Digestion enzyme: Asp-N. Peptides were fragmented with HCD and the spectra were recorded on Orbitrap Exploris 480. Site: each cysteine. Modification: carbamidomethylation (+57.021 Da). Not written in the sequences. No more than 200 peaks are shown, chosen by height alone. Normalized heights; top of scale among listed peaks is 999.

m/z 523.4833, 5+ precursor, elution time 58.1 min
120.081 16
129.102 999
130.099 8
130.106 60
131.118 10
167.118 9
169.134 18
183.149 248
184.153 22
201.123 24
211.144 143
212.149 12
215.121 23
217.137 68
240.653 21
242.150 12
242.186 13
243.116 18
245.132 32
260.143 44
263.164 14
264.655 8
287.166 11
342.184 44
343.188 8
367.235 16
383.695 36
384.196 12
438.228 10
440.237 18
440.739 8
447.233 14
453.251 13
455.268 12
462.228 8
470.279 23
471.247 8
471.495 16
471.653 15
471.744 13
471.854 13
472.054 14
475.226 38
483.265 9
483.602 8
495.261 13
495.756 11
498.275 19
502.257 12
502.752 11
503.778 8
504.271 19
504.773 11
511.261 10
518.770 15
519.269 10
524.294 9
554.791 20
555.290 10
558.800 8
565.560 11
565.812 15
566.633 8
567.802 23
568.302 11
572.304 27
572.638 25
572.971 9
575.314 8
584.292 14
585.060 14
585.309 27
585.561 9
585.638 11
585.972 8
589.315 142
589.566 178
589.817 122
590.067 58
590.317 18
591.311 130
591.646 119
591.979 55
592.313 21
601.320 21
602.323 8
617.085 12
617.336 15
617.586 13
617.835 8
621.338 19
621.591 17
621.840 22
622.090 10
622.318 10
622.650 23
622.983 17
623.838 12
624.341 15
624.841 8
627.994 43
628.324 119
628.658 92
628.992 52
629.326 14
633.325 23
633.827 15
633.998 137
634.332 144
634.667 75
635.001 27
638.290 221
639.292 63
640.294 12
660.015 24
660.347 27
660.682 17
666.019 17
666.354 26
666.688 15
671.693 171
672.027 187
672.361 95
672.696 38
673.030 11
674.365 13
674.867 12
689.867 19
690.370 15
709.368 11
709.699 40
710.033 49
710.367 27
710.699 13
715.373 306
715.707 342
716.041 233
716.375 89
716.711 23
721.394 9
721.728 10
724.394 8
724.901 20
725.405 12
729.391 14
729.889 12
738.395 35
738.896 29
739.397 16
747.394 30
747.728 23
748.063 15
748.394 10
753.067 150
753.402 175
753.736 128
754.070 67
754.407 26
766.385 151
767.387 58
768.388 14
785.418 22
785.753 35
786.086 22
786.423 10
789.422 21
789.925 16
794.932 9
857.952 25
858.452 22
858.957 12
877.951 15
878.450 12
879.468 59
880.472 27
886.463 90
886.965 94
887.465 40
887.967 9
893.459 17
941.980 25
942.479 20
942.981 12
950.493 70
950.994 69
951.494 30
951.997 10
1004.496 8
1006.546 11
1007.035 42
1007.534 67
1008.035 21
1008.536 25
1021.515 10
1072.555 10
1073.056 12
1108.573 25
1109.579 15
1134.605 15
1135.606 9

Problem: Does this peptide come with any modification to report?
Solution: None.

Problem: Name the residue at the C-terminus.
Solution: Glycine (G)

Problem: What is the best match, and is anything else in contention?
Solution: MKPLMLQGHERAITQIKYNREG (98%)

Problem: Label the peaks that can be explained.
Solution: 183.149 (internal-PL-CO), 184.153 (internal-PL-CO 13C), 211.144 (internal-PL), 212.149 (internal-PL 13C), 217.137 (internal-LM-CO), 242.150 (internal-LQ), 242.186 (internal-IK), 243.116 (b2-NH3), 245.132 (internal-LM), 260.143 (b2), 342.184 (internal-PLM), 343.188 (internal-PLM 13C), 383.695 (y6++), 384.196 (y6++ 13C), 440.237 (y7++), 440.739 (y7++ 13C), 453.251 (b4-NH3), 455.268 (internal-PLML), 470.279 (b4), 471.653 (y20^5), 471.854 (y20^5 13C), 472.054 (y20^5 13C2), 475.226 (y4), 495.261 (y8-H2O++), 495.756 (y8-NH3++), 504.271 (y8++), 504.773 (y8++ 13C), 518.770 (b9++), 519.269 (b9++ 13C), 554.791 (y9++), 555.290 (y9++ 13C), 572.304 (y14+++), 572.638 (y14+++ 13C), 572.971 (y14+++ 13C2), 584.292 (b5-NH3), 591.311 (y15+++), 591.646 (y15+++ 13C), 591.979 (y15+++ 13C2), 592.313 (y15+++ 13C3), 601.320 (b5), 602.323 (b5 13C), 633.998 (y16+++), 634.332 (y16+++ 13C), 634.667 (y16+++ 13C2), 635.001 (y16+++ 13C3), 638.290 (y5), 639.292 (y5 13C), 640.294 (y5 13C2), 671.693 (y17+++), 672.027 (y17+++ 13C), 672.361 (y17+++ 13C2), 672.696 (y17+++ 13C3), 715.373 (y18+++), 715.707 (y18+++ 13C), 716.041 (y18+++ 13C2), 716.375 (y18+++ 13C3), 724.901 (y12++), 725.405 (y12++ 13C), 753.067 (y19+++), 753.402 (y19+++ 13C), 753.736 (y19+++ 13C2), 754.070 (y19+++ 13C3), 766.385 (y6), 767.387 (y6 13C), 768.388 (y6 13C2), 785.418 (y20+++), 785.753 (y20+++ 13C), 786.086 (y20+++ 13C2), 786.423 (y20+++ 13C3), 789.422 (y13++), 789.925 (y13++ 13C), 794.932 (b14-H2O++), 857.952 (y14++), 858.452 (y14++ 13C), 858.957 (y14++ 13C2), 877.951 (y15-NH3++), 878.450 (y15-NH3++ 13C), 879.468 (y7), 880.472 (y7 13C), 886.463 (y15++), 886.965 (y15++ 13C), 887.465 (y15++ 13C2), 887.967 (y15++ 13C3), 941.980 (y16-NH3++), 942.479 (y16-NH3++ 13C), 942.981 (y16-NH3++ 13C2), 950.493 (y16++), 950.994 (y16++ 13C), 951.494 (y16++ 13C2), 951.997 (y16++ 13C3), 1007.035 (y17++), 1007.534 (y8), 1008.536 (y8 13C), 1072.555 (y18++), 1073.056 (y18++ 13C), 1108.573 (y9), 1109.579 (y9 13C)